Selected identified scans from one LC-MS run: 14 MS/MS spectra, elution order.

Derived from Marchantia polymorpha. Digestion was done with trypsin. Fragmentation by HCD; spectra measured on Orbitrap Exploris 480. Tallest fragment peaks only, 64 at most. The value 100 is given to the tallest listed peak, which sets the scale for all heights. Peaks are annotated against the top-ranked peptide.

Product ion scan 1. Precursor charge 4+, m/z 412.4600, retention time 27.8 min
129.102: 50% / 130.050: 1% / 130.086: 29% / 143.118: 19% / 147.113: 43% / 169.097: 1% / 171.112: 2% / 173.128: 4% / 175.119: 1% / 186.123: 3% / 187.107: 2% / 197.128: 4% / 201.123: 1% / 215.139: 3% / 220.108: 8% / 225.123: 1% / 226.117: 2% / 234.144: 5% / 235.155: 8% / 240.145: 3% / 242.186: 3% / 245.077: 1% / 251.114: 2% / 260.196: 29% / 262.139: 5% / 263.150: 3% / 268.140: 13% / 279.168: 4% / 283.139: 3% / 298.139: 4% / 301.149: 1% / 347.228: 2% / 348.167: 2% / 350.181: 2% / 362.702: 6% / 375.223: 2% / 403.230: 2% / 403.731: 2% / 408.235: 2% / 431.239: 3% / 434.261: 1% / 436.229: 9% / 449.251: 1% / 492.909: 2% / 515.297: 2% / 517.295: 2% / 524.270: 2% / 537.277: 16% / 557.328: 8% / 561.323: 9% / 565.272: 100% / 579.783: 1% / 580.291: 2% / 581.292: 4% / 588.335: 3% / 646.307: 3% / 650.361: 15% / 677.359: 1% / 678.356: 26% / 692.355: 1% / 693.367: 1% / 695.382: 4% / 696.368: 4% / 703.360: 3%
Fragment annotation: 147.11 = y(1) +K, 234.14 = y(2) +S, 347.23 = y(3) +L, 434.26 = y(4) +S, 588.34 = y(6) +GP, 703.36 = y(7) +D, 524.27 = y(10)(2+) +SEK, 646.31 = y(12)(2+) +DE, 492.91 = y(14)(3+) +GK, 171.11 = b(2) +GL, 129.10 = y(1)-18, 130.09 = y(1)-17, 579.78 = y(11)-18(2+), 143.12 = a(2), 301.15 = GKD internal
ID: GLGKDESEKDGPSLSK (0.99)
Formula: C68H115N19O28 | Share of listed intensity explained: 33% | Backbone bonds with an ion: 9 of 15 | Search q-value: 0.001 | Precursor neutral mass: 1645.811 Da

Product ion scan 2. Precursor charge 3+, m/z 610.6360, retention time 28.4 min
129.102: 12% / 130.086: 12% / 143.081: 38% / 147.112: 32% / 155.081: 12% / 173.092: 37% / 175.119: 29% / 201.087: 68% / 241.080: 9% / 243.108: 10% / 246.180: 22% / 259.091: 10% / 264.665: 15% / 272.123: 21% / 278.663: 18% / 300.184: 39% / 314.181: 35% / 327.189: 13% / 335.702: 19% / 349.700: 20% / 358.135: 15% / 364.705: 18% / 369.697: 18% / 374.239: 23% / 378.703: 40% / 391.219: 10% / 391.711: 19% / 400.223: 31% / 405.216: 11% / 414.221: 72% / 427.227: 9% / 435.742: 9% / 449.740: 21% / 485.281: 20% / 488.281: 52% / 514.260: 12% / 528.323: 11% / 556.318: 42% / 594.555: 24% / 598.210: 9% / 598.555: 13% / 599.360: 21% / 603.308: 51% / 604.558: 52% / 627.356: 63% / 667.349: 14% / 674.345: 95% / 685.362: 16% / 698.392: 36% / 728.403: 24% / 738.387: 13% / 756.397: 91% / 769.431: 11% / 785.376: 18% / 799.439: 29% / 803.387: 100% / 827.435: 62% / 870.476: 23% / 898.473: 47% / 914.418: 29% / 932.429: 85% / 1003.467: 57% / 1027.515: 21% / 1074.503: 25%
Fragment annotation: 147.11 = y(1) +K, 246.18 = y(2) +V, 374.24 = y(4) +GA, 488.28 = y(5) +N, 603.31 = y(6) +D, 674.35 = y(7) +A, 803.39 = y(8) +E, 932.43 = y(9) +E, 1003.47 = y(10) +A, 1074.50 = y(11) +A, 485.28 = b(4), 556.32 = b(5) +A, 278.66 = b(5)(2+), 627.36 = b(6) +A, 314.18 = b(6)(2+), 756.40 = b(7) +E, 378.70 = b(7)(2+), 827.44 = b(8) +A, 414.22 = b(8)(2+), 898.47 = b(9) +A, 449.74 = b(9)(2+), 1027.52 = b(10) +E, 514.26 = b(10)(2+), 129.10 = y(1)-18, 130.09 = y(1)-17, 785.38 = y(8)-18, 914.42 = y(9)-18, 738.39 = b(7)-18, 369.70 = b(7)-18(2+), 405.22 = b(8)-18(2+), 528.32 = a(5), 599.36 = a(6), 728.40 = a(7), 799.44 = a(8), 870.48 = a(9), 143.08 = AA internal, 173.09 = AE-28 internal, 201.09 = AE internal, 241.08 = EE-18 internal, 243.11 = NGA internal, 259.09 = EE internal, 272.12 = AEA internal, 358.14 = ADNG internal
ID: RKAEAAEAAEEADNGAVK (0.99)
Formula: C74H124N24O30 | Share of listed intensity explained: 78% | Backbone bonds with an ion: 13 of 17 | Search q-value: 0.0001 | Precursor neutral mass: 1828.886 Da

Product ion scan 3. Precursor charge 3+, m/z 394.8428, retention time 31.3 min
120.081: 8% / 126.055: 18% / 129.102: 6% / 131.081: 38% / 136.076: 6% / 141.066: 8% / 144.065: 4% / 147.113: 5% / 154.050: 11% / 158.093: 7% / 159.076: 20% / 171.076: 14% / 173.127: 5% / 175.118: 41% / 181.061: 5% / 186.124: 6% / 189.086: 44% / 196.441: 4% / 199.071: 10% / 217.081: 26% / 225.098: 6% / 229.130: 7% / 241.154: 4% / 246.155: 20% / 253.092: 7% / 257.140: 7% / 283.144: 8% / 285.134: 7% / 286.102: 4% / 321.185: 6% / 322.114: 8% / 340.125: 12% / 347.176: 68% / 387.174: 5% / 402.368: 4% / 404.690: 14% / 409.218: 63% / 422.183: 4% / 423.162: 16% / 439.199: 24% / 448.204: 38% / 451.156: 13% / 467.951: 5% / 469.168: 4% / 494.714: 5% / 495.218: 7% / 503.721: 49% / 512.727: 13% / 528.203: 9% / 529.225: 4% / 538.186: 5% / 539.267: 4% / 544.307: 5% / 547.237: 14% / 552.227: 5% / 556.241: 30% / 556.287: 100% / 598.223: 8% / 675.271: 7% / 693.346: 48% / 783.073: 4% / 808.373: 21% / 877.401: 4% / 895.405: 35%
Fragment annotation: 175.12 = y(1) +R, 246.16 = y(2) +A, 409.22 = y(3) +Y, 556.29 = y(4) +F, 693.35 = y(5) +H, 347.18 = y(5)(2+), 808.37 = y(6) +D, 404.69 = y(6)(2+), 895.41 = y(7) +S, 448.20 = y(7)(2+), 512.73 = y(8)(2+) +E, 556.24 = y(9)(2+) +S, 159.08 = b(2) +AS, 158.09 = y(1)-17, 229.13 = y(2)-17, 877.40 = y(7)-18, 439.20 = y(7)-18(2+), 503.72 = y(8)-18(2+), 547.24 = y(9)-18(2+), 141.07 = b(2)-18, 131.08 = a(2), 189.09 = SE-28 internal, 199.07 = SE-18 internal, 217.08 = SE internal, 225.10 = DH-28 internal, 253.09 = DH internal, 257.14 = HF-28 internal, 285.13 = HF internal, 322.11 = SDH-18 internal, 340.13 = SDH internal, 469.17 = ESDH internal, 120.08 = imm F, 136.08 = imm Y
ID: ASESDHFYAR (0.99)
Formula: C51H71N15O18 | Share of listed intensity explained: 79% | Backbone bonds with an ion: 9 of 9 | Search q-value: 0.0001 | Precursor neutral mass: 1181.507 Da

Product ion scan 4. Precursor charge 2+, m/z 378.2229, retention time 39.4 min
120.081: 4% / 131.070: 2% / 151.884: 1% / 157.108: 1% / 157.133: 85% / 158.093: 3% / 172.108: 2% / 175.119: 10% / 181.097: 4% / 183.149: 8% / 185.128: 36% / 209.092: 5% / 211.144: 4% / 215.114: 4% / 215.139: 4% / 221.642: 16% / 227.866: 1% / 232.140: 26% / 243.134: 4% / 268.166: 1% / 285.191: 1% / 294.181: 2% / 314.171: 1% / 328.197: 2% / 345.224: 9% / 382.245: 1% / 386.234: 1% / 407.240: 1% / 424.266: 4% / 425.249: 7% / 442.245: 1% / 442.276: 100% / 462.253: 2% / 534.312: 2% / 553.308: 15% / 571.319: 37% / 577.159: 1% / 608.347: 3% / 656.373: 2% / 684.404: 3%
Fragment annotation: 175.12 = y(1) +R, 232.14 = y(2) +G, 345.22 = y(3) +I, 442.28 = y(4) +P, 221.64 = y(4)(2+), 571.32 = y(5) +E, 684.40 = y(6) +L, 185.13 = b(2) +AL, 314.17 = b(3) +E, 157.11 = y(1)-18, 158.09 = y(1)-17, 215.11 = y(2)-17, 328.20 = y(3)-17, 424.27 = y(4)-18, 425.25 = y(4)-17, 553.31 = y(5)-18, 157.13 = a(2), 183.15 = PI-28 internal, 211.14 = PI internal, 215.14 = LE-28 internal, 243.13 = LE internal, 268.17 = PIG internal
ID: ALEPIGR (0.99)
Formula: C33H58N10O10 | Share of listed intensity explained: 91% | Backbone bonds with an ion: 6 of 6 | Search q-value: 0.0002 | Precursor neutral mass: 754.431 Da

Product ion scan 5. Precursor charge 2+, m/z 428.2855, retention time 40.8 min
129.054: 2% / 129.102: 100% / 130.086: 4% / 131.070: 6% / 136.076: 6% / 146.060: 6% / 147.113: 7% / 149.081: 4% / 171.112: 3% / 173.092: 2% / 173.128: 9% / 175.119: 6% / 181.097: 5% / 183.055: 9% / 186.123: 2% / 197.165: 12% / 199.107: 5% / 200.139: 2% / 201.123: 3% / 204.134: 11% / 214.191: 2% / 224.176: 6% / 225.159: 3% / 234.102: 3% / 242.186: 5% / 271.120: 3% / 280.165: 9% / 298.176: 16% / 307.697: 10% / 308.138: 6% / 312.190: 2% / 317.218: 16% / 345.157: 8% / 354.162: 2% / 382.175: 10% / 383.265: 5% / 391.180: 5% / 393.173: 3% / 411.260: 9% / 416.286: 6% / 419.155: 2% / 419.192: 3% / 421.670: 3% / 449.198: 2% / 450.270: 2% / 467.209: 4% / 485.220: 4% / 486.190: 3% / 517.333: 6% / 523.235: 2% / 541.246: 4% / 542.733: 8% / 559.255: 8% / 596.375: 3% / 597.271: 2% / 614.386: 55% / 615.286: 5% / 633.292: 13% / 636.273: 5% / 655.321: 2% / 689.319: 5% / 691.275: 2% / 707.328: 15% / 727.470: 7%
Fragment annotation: 147.11 = y(1) +K, 204.13 = y(2) +G, 317.22 = y(3) +L, 416.29 = y(4) +V, 517.33 = y(5) +T, 614.39 = y(6) +P, 307.70 = y(6)(2+), 727.47 = y(7) +L, 242.19 = b(2) +KL, 129.10 = y(1)-18, 130.09 = y(1)-17, 186.12 = y(2)-18, 596.38 = y(6)-18, 224.18 = b(2)-18, 225.16 = b(2)-17, 214.19 = a(2), 280.17 = PTV-18 internal, 298.18 = PTV internal, 312.19 = LPT internal, 411.26 = LPTV internal
ID: KLPTVLGK (0.99)
Formula: C40H74N10O10 | Share of listed intensity explained: 56% | Backbone bonds with an ion: 7 of 7 | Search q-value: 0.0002 | Precursor neutral mass: 854.556 Da

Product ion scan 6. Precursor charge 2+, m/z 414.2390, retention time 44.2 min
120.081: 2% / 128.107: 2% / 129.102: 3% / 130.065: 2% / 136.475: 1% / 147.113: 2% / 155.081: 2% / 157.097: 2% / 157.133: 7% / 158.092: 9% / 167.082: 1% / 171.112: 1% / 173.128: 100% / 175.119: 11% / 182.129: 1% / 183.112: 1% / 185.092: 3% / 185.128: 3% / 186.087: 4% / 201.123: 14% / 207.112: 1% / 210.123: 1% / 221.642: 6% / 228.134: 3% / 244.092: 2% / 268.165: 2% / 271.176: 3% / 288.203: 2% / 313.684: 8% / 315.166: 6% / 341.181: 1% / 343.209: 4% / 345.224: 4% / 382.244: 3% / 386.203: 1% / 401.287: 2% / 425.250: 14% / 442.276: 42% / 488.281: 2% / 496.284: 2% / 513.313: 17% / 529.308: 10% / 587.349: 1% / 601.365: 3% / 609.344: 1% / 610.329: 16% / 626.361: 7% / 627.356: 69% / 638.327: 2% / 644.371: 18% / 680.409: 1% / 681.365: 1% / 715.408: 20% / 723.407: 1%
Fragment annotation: 175.12 = y(1) +R, 288.20 = y(2) +L, 345.22 = y(3) +G, 442.28 = y(4) +P, 221.64 = y(4)(2+), 513.31 = y(5) +A, 627.36 = y(6) +N, 201.12 = b(2) +SL, 315.17 = b(3) +N, 386.20 = b(4) +A, 158.09 = y(1)-17, 271.18 = y(2)-17, 425.25 = y(4)-17, 496.28 = y(5)-17, 610.33 = y(6)-17, 723.41 = y(7)-17, 183.11 = b(2)-18, 173.13 = a(2), 155.08 = PG internal, 171.11 = GL internal, 186.09 = NA internal, 228.13 = LN internal, 268.17 = PGL internal
ID: SLNAPGLR (0.99)
Formula: C35H62N12O11 | Share of listed intensity explained: 74% | Backbone bonds with an ion: 6 of 7 | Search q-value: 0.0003 | Precursor neutral mass: 826.463 Da

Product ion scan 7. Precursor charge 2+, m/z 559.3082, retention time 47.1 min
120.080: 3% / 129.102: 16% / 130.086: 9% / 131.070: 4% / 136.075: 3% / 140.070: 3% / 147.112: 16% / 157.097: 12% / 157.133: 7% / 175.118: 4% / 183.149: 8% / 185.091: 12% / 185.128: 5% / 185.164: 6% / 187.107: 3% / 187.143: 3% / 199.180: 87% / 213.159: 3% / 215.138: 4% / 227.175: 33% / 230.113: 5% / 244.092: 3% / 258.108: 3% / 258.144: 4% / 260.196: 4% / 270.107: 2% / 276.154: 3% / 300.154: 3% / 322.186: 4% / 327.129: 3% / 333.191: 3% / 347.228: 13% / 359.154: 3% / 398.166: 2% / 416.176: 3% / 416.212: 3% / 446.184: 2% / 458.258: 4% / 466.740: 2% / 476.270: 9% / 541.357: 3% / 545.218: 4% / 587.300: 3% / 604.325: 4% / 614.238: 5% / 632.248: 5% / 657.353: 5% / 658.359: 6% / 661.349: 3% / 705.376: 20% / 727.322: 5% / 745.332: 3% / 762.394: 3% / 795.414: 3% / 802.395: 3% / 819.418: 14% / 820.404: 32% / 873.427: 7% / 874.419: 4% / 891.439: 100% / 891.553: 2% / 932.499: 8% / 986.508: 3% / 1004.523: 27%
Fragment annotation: 147.11 = y(1) +K, 260.20 = y(2) +L, 347.23 = y(3) +S, 476.27 = y(4) +E, 604.33 = y(5) +Q, 705.38 = y(6) +T, 820.40 = y(7) +D, 891.44 = y(8) +A, 1004.52 = y(9) +L, 227.18 = b(2) +IL, 129.10 = y(1)-18, 130.09 = y(1)-17, 458.26 = y(4)-18, 587.30 = y(5)-17, 802.40 = y(7)-18, 873.43 = y(8)-18, 874.42 = y(8)-17, 986.51 = y(9)-18, 199.18 = a(2), 157.13 = LA-28 internal, 185.13 = LA internal, 230.11 = TQ internal, 258.11 = QE internal, 300.15 = LAD internal, 359.15 = TQE internal, 416.18 = ADTQ internal, 446.18 = TQES internal
ID: ILADTQESLK (0.99)
Formula: C48H84N12O18 | Share of listed intensity explained: 72% | Backbone bonds with an ion: 9 of 9 | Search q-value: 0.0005 | Precursor neutral mass: 1116.602 Da

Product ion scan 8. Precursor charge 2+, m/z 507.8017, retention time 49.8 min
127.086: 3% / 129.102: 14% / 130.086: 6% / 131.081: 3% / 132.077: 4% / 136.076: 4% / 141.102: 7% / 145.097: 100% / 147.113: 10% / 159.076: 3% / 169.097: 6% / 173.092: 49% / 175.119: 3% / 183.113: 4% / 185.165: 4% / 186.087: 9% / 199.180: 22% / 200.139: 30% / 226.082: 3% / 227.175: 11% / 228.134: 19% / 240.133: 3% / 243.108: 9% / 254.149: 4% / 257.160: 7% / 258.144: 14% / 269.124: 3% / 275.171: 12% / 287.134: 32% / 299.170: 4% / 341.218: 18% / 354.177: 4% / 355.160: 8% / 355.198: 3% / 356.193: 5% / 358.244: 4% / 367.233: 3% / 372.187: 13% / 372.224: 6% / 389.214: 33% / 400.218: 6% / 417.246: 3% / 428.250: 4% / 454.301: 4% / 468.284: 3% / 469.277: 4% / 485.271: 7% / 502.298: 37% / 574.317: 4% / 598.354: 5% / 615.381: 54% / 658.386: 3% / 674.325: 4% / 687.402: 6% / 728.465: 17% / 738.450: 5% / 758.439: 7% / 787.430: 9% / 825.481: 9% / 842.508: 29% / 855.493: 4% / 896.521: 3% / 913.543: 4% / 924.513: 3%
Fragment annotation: 147.11 = y(1) +K, 275.17 = y(2) +Q, 389.21 = y(3) +N, 502.30 = y(4) +L, 615.38 = y(5) +L, 728.47 = y(6) +I, 842.51 = y(7) +N, 913.54 = y(8) +A, 173.09 = b(2) +TA, 287.13 = b(3) +N, 400.22 = b(4) +I, 129.10 = y(1)-18, 130.09 = y(1)-17, 257.16 = y(2)-18, 258.14 = y(2)-17, 372.19 = y(3)-17, 485.27 = y(4)-17, 598.35 = y(5)-17, 825.48 = y(7)-17, 896.52 = y(8)-17, 269.12 = b(3)-18, 145.10 = a(2), 372.22 = a(4), 186.09 = AN internal, 199.18 = IL-28 internal, 200.14 = NI-28 internal, 227.18 = IL internal, 228.13 = NI internal, 243.11 = NQ internal, 299.17 = ANI internal, 341.22 = NIL internal, 356.19 = LNQ internal, 454.30 = NILL internal, 469.28 = LLNQ internal
ID: TANILLNQK (0.99)
Formula: C44H79N13O14 | Share of listed intensity explained: 83% | Backbone bonds with an ion: 8 of 8 | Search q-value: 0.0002 | Precursor neutral mass: 1013.589 Da

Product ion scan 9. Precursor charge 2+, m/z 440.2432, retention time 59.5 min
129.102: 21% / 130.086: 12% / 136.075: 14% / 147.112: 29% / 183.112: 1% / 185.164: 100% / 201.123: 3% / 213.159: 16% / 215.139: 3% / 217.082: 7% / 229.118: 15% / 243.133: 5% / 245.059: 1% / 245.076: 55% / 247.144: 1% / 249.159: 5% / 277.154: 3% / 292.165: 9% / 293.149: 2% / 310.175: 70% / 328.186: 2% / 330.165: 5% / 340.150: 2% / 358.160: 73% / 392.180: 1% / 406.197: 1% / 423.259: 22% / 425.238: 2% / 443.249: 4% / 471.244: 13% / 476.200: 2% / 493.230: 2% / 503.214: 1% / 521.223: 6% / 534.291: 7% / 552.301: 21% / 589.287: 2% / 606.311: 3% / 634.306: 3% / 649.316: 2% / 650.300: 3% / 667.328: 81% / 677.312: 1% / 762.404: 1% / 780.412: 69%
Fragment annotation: 147.11 = y(1) +K, 310.18 = y(2) +Y, 423.26 = y(3) +L, 552.30 = y(4) +E, 667.33 = y(5) +D, 780.41 = y(6) +L, 213.16 = b(2) +VL, 328.19 = b(3) +D, 129.10 = y(1)-18, 130.09 = y(1)-17, 292.17 = y(2)-18, 293.15 = y(2)-17, 534.29 = y(4)-18, 649.32 = y(5)-18, 650.30 = y(5)-17, 762.40 = y(6)-18, 185.16 = a(2), 201.12 = LD-28 internal, 215.14 = EL-28 internal, 217.08 = DE-28 internal, 229.12 = LD internal, 243.13 = EL internal, 245.08 = DE internal, 249.16 = LY-28 internal, 277.15 = LY internal, 340.15 = LDE-18 internal, 358.16 = LDE internal, 406.20 = ELY internal, 471.24 = LDEL internal, 521.22 = DELY internal, 136.08 = imm Y
ID: VLDELYK (0.99)
Formula: C41H66N8O13 | Share of listed intensity explained: 96% | Backbone bonds with an ion: 6 of 6 | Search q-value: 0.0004 | Precursor neutral mass: 878.472 Da

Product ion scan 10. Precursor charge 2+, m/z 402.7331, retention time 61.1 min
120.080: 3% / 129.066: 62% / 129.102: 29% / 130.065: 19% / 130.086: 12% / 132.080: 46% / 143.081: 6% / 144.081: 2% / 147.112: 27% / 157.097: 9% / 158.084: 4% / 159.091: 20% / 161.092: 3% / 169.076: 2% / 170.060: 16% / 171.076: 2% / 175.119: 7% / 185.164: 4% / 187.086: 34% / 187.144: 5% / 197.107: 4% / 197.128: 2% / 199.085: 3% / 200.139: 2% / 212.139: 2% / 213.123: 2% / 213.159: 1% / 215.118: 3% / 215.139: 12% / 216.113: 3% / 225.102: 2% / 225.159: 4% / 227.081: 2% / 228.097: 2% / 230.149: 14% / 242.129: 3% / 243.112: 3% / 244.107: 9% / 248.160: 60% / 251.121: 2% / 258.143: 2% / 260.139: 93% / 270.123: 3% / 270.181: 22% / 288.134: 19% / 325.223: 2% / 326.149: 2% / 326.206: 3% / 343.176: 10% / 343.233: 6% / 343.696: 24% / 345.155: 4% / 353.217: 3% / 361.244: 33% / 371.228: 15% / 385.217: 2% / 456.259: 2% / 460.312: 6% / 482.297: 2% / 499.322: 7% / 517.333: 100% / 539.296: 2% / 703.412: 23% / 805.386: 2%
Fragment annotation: 147.11 = y(1) +K, 248.16 = y(2) +T, 361.24 = y(3) +L, 460.31 = y(4) +V, 517.33 = y(5) +G, 703.41 = y(6) +W, 288.13 = b(2) +TW, 345.16 = b(3) +G, 129.10 = y(1)-18, 130.09 = y(1)-17, 230.15 = y(2)-18, 343.23 = y(3)-18, 499.32 = y(5)-18, 343.70 = y(6)-17(2+), 270.12 = b(2)-18, 539.30 = b(5)-18, 260.14 = a(2), 157.10 = GV internal, 185.16 = VL-28 internal, 187.14 = LT-28 internal, 197.13 = LT-18 internal, 213.16 = VL internal, 215.14 = LT internal, 216.11 = WG-28 internal, 244.11 = WG internal, 270.18 = GVL internal, 343.18 = WGV internal, 371.23 = GVLT internal, 456.26 = WGVL internal, 159.09 = imm W
ID: TWGVLTK (0.99)
Formula: C38H61N9O10 | Share of listed intensity explained: 69% | Backbone bonds with an ion: 6 of 6 | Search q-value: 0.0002 | Precursor neutral mass: 803.452 Da

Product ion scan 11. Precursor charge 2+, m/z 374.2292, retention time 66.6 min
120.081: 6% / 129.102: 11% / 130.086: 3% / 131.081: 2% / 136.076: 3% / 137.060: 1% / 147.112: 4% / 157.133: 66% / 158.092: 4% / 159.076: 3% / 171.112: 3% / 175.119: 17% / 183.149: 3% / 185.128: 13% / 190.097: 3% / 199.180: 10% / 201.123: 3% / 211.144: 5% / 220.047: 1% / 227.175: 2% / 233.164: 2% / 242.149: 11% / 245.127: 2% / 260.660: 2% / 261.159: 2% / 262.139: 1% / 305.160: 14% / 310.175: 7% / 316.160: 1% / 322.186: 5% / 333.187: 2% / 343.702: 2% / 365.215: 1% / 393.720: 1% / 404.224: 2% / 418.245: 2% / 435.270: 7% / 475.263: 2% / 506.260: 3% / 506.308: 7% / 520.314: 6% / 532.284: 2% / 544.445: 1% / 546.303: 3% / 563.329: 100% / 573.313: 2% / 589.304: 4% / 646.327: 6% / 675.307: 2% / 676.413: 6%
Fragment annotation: 175.12 = y(1) +R, 322.19 = y(2) +F, 435.27 = y(3) +I, 506.31 = y(4) +A, 563.33 = y(5) +G, 676.41 = y(6) +L, 185.13 = b(2) +AL, 242.15 = b(3) +G, 158.09 = y(1)-17, 305.16 = y(2)-17, 418.25 = y(3)-17, 546.30 = y(5)-17, 157.13 = a(2), 171.11 = LG internal, 233.16 = IF-28 internal, 261.16 = IF internal, 120.08 = imm F
ID: ALGAIFR (0.99)
Formula: C35H58N10O8 | Share of listed intensity explained: 72% | Backbone bonds with an ion: 6 of 6 | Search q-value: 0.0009 | Precursor neutral mass: 746.444 Da

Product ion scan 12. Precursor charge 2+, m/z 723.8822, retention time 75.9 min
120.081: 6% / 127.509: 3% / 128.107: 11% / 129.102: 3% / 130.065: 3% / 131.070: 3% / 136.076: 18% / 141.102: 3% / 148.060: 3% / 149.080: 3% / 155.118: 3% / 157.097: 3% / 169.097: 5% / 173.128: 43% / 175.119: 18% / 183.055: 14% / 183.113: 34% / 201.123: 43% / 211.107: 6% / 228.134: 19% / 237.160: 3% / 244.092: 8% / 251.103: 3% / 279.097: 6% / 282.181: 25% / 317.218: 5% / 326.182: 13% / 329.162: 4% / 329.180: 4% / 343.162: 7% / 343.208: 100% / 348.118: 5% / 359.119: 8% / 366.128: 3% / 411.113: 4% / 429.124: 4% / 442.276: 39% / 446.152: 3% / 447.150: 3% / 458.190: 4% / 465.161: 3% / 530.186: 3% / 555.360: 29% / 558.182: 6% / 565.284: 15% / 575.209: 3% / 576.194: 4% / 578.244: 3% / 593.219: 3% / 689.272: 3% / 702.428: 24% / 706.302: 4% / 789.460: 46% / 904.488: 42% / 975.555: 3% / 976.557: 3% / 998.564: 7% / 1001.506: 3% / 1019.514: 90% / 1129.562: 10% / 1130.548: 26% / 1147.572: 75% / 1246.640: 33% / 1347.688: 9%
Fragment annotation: 175.12 = y(1) +R, 343.21 = y(3) +PA, 442.28 = y(4) +V, 555.36 = y(5) +I, 702.43 = y(6) +F, 789.46 = y(7) +S, 904.49 = y(8) +D, 1019.51 = y(9) +D, 1147.57 = y(10) +Q, 1246.64 = y(11) +V, 1347.69 = y(12) +T, 201.12 = b(2) +VT, 326.18 = y(3)-17, 1001.51 = y(9)-18, 1129.56 = y(10)-18, 1130.55 = y(10)-17, 565.28 = y(10)-18(2+), 183.11 = b(2)-18, 282.18 = b(3)-18, 173.13 = a(2), 141.10 = PA-28 internal, 169.10 = PA internal, 228.13 = VQ internal, 244.09 = QD internal, 329.18 = TVQ internal, 343.16 = VQD internal, 359.12 = QDD internal, 446.15 = QDDS internal, 458.19 = VQDD internal, 465.16 = DDSF internal, 120.08 = imm F
ID: VTVQDDSFIVPAR (0.99)
Formula: C64H103N17O21 | Share of listed intensity explained: 84% | Backbone bonds with an ion: 11 of 12 | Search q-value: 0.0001 | Precursor neutral mass: 1445.750 Da

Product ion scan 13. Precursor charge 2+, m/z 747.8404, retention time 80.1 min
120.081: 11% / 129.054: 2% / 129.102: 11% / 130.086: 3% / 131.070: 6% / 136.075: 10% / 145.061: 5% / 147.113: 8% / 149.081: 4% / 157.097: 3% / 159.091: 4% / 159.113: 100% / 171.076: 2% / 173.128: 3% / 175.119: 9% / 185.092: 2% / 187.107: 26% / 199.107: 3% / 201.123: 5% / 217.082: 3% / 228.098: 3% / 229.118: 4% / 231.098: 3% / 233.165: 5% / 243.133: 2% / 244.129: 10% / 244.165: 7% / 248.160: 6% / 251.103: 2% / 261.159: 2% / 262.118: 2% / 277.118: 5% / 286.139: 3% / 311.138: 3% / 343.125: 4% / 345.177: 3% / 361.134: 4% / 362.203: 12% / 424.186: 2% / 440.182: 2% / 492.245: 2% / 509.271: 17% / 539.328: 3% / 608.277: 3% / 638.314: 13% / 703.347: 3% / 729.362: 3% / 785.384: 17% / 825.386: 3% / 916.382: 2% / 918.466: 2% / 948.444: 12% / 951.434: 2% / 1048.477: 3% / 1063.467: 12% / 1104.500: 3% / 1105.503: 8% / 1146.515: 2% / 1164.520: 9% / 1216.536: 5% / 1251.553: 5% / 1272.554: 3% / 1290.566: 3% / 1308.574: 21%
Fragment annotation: 147.11 = y(1) +K, 248.16 = y(2) +T, 362.20 = y(3) +N, 509.27 = y(4) +F, 638.31 = y(5) +E, 785.38 = y(6) +F, 948.44 = y(7) +Y, 1063.47 = y(8) +D, 1164.52 = y(9) +T, 1251.55 = y(10) +S, 1308.57 = y(11) +G, 187.11 = b(2) +SV, 244.13 = b(3) +G, 129.10 = y(1)-18, 130.09 = y(1)-17, 345.18 = y(3)-17, 492.25 = y(4)-17, 1146.52 = y(9)-18, 1290.57 = y(11)-18, 159.11 = a(2), 145.06 = GS internal, 157.10 = VG internal, 217.08 = TD internal, 262.12 = FN internal, 277.12 = FE internal, 311.14 = YF internal, 361.13 = GSTD internal, 424.19 = FEF internal, 440.18 = YFE internal, 120.08 = imm F, 136.08 = imm Y
ID: SVGSTDYFEFNTK (0.99)
Formula: C67H95N15O24 | Share of listed intensity explained: 74% | Backbone bonds with an ion: 11 of 12 | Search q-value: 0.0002 | Precursor neutral mass: 1493.666 Da

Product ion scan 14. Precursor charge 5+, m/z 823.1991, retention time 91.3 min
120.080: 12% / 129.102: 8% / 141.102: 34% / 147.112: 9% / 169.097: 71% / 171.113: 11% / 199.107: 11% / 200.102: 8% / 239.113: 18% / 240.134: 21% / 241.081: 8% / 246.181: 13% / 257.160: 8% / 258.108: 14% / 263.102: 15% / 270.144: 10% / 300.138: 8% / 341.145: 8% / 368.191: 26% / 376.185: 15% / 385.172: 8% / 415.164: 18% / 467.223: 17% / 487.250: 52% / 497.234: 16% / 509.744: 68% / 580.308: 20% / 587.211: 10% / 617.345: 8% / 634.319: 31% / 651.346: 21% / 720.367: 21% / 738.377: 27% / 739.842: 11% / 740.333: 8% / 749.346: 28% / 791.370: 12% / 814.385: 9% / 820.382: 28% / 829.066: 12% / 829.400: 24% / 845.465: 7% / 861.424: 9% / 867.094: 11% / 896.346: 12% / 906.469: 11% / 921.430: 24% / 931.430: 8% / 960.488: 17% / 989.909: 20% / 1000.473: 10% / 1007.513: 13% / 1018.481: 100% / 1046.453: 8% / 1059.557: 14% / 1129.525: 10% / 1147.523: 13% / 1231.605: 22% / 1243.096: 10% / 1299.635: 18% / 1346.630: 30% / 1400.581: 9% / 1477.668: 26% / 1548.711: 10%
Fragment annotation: 147.11 = y(1) +K, 487.25 = y(4) +PQD, 634.32 = y(5) +F, 749.35 = y(6) +D, 820.38 = y(7) +A, 921.43 = y(8) +T, 1018.48 = y(9) +P, 509.74 = y(9)(2+), 1147.52 = y(10) +E, 1346.63 = y(12) +AQ, 239.11 = b(2) +HT, 467.22 = b(4) +EV, 580.31 = b(5) +I, 651.35 = b(6) +A, 738.38 = b(7) +S, 906.47 = b(9) +PA, 1007.51 = b(10) +T, 791.37 = b(22)(3+), 1243.10 = b(23)(2+) +I, 829.07 = b(23)(3+), 1299.64 = b(24)(2+) +L, 129.10 = y(1)-18, 1000.47 = y(9)-18, 720.37 = b(7)-18, 141.10 = PA-28 internal, 169.10 = PA internal, 171.11 = TP-28 internal, 199.11 = TP internal, 200.10 = AQ internal, 240.13 = PAA internal, 258.11 = EQ internal, 263.10 = DF internal, 270.14 = PAT internal, 341.15 = PQD internal, 368.19 = PAAQ internal, 385.17 = PTAD internal, 497.23 = PAAQE internal, 120.08 = imm F, 829.40 = b(23)(3+)+i
ID: HTEVIASPATPAEQHDEKDTVDILPAAQEPTADFPQDK (0.99)
Formula: C178H275N47O65 | Share of listed intensity explained: 75% | Backbone bonds with an ion: 19 of 37 | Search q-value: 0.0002 | Precursor neutral mass: 4110.959 Da